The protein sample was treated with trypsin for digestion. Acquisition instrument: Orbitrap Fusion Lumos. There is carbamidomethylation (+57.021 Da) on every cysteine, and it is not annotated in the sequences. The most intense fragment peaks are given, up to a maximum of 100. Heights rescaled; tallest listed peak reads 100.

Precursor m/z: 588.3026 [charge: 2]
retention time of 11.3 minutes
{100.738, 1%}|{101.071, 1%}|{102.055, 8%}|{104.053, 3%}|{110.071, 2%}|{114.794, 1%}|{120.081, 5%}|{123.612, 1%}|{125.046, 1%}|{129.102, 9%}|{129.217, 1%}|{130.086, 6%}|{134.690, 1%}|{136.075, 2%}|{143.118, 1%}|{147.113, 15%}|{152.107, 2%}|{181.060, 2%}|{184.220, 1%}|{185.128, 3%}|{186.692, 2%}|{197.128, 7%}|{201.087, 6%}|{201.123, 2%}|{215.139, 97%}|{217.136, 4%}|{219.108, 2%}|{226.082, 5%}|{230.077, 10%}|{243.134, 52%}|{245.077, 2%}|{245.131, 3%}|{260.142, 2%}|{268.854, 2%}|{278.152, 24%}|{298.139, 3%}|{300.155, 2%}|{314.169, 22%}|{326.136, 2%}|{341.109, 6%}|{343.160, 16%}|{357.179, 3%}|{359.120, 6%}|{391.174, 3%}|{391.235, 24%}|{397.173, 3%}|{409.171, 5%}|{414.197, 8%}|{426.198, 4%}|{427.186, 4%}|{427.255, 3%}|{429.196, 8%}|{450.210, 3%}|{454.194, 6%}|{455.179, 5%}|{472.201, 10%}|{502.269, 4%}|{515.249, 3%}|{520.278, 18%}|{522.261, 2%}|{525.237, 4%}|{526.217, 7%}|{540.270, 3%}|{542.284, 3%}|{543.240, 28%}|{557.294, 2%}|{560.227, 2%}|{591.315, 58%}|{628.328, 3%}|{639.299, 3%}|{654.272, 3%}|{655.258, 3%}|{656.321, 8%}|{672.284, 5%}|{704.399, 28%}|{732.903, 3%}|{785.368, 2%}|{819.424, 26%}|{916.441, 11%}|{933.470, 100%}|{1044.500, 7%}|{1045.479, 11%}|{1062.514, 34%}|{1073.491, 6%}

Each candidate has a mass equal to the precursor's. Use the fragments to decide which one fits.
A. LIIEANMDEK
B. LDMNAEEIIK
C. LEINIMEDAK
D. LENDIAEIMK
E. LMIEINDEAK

Pick D, LENDIAEIMK.

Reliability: 0.99
Fragment assignments:
102.06 immonium E
104.05 immonium M
129.10 y1-H2O
130.09 y1-NH3
147.11 y1
185.13 internal IA
201.09 internal AE
215.14 a2
217.14 internal IM-CO
230.08 internal ND
243.13 b2
245.13 internal IM
260.14 y2-H2O
278.15 y2
300.16 internal DIA
314.17 internal IAE
341.11 internal END-H2O
343.16 internal NDI
357.18 b3
359.12 internal END
391.24 y3
414.20 internal NDIA
427.26 internal IAEI
429.20 internal DIAE
454.19 b4-H2O
455.18 b4-NH3
472.20 b4
502.27 y4-H2O
520.28 y4
591.32 y5
628.33 a6
639.30 b6-NH3
656.32 b6
704.40 y6
785.37 b7
819.42 y7
916.44 y8-NH3
933.47 y8
1044.50 y9-H2O
1045.48 y9-NH3
1062.51 y9